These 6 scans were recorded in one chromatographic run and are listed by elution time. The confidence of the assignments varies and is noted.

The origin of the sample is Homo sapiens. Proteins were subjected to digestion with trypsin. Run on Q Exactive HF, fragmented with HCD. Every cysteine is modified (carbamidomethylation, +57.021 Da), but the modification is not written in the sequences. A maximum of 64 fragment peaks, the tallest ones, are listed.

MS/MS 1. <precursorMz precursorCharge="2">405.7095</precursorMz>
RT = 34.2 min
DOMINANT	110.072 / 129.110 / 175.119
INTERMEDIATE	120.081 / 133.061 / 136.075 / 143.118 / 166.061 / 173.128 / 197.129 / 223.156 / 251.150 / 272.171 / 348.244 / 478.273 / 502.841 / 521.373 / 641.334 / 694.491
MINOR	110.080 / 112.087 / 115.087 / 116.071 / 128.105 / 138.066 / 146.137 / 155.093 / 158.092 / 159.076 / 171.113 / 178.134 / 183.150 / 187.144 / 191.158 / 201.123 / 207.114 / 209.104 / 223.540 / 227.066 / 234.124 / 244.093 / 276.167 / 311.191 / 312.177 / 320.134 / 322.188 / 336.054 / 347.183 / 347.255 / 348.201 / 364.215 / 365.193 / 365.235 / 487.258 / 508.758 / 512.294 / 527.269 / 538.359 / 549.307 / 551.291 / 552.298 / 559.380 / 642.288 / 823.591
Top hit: HLNLAEN
Chance of being right: 0.65
Next best: none of these, probability 0.35
Ions assigned:
- Imm-H, 110.072
- b2, 251.150
- y1, 133.061
- b4, 478.273
- a2, 223.156
- b3, 365.193
- b3-H2O, 347.183
- y2-H2O, 244.093

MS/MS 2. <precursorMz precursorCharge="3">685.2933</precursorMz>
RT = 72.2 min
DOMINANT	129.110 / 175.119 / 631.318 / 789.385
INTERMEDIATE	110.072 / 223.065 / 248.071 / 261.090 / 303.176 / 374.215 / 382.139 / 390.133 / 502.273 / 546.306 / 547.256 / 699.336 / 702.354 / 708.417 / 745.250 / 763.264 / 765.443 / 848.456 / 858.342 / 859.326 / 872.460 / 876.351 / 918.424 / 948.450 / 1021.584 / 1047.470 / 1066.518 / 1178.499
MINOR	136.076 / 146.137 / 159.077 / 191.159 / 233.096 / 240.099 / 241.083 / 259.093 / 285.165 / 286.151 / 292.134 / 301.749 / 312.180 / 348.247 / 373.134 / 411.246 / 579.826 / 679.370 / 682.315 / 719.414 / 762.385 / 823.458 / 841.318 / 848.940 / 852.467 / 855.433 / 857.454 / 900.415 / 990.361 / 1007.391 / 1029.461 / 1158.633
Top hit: SCGDQNTLMEESAEQAQR
Chance of being right: 0.99
Next best: -
Ions assigned:
- y7, 789.385
- y5, 631.318
- y1, 175.119
- y6, 702.354
- y8, 918.424
- y4, 502.273
- y9, 1047.470
- y10, 1178.499
- y3, 374.215
- y2, 303.176
- b8-NH3, 859.326
- b7-H2O, 745.250
- b7, 763.264
- b8, 876.351
- internal-ME, 261.090
- internal-MEE, 390.133
- b8-H2O, 858.342
- b2, 248.071
- internal-EE-H2O, 241.083
- y2-NH3, 286.151
- y9-H2O, 1029.461
- internal-ME-CO, 233.096
- y2-H2O, 285.165
- y8-H2O, 900.415
- internal-SA, 159.077
- b9, 1007.391
- b9-NH3, 990.361
- internal-EE, 259.093

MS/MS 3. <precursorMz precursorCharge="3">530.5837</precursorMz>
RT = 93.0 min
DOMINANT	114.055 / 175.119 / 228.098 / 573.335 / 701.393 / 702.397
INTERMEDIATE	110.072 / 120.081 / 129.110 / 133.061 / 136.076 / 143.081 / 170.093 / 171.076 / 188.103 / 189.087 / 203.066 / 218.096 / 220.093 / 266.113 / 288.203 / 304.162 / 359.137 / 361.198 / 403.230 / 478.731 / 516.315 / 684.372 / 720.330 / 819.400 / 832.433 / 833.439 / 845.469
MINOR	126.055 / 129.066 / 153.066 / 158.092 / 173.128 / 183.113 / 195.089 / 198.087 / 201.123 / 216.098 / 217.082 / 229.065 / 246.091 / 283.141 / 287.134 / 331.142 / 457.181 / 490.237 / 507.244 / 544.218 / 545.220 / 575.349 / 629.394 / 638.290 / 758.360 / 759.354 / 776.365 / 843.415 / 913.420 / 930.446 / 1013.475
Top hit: NTVDFGHVTEEWR
Chance of being right: 0.99
Next best: -
Ions assigned:
- y1, 175.119
- Imm-H, 110.072
- y5, 720.330
- y6, 819.400
- y2, 361.198
- Imm-F, 120.081
- y7^2, 478.731
- a2, 188.103
- y10^2, 638.290
- y1-NH3, 158.092
- internal-DFGH, 457.181
- y3, 490.237
- y8^2, 507.244
- b2, 216.098
- y8, 1013.475
- b2-H2O, 198.087

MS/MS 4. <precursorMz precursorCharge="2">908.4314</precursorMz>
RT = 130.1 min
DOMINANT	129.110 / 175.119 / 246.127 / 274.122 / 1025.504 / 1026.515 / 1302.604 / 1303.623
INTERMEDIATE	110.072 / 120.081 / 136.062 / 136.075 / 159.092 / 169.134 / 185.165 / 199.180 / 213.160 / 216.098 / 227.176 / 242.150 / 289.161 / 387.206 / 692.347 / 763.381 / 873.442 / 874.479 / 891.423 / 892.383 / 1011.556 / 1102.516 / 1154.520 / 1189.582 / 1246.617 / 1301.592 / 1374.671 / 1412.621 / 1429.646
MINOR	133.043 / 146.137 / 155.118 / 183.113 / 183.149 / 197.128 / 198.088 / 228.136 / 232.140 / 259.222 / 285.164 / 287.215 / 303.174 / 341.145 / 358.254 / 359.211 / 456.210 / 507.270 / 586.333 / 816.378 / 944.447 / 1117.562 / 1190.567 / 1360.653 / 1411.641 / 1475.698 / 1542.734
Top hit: CLIQFEDFANANAFR
Chance of being right: 0.99
Next best: -
Ions assigned:
- a2, 246.127
- b2, 274.122
- y1, 175.119
- y11+i, 1302.604
- y11, 1301.592
- b3, 387.206
- y10, 1154.520
- y12, 1429.646
- Imm-F, 120.081
- y7, 763.381
- y12-NH3, 1412.621
- y6, 692.347
- a1, 133.043
- y13, 1542.734
- y12-H2O, 1411.641
- y4, 507.270
- a3, 359.211

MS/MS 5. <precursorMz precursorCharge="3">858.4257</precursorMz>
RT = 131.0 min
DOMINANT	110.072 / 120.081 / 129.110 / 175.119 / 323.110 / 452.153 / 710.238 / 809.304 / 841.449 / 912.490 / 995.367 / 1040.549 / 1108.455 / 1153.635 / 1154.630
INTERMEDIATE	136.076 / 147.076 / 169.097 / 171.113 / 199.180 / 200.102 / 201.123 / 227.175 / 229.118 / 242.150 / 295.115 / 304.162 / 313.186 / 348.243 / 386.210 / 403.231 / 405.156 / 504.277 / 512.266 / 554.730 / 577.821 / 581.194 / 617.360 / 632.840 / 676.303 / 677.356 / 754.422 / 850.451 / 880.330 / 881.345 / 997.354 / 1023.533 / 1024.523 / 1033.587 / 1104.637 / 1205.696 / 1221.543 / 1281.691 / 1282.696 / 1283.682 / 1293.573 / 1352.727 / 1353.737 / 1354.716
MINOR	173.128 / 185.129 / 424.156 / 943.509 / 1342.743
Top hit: none found

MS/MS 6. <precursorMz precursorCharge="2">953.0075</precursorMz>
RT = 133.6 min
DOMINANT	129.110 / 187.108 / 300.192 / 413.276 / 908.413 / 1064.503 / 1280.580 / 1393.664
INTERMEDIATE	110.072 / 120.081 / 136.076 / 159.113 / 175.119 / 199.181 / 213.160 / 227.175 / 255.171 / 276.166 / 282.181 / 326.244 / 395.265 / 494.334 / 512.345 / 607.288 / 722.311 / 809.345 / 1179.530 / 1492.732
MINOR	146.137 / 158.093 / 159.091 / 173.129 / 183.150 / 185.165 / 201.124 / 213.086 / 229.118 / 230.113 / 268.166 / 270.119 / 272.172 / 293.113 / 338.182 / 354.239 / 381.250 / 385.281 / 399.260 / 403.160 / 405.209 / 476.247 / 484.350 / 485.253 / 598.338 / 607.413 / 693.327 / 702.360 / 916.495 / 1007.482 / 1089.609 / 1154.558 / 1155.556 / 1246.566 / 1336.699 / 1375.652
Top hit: SVLLVLTDGVVSDMAETR
Chance of being right: 0.99
Next best: -
Ions assigned:
- b3, 300.192
- y10, 1064.503
- b4, 413.276
- y12, 1280.580
- y13, 1393.664
- b2, 187.108
- y8, 908.413
- y5, 607.288
- y11, 1179.530
- y7, 809.345
- b4-H2O, 395.265
- y2, 276.166
- y1, 175.119
- internal-LL, 227.175
- b5, 512.345
- b5-H2O, 494.334
- b3-H2O, 282.181
- y14, 1492.732
- a2, 159.113
- internal-VL, 213.160
- internal-VLL, 326.244
- y6, 722.311
- internal-LL-CO, 199.181
- a4, 385.281
- y9, 1007.482
- a5, 484.350
- y13-H2O, 1375.652
- internal-VL-CO, 185.165
- y4, 476.247
- y3, 405.209
- b6-H2O, 607.413
- y1-NH3, 158.093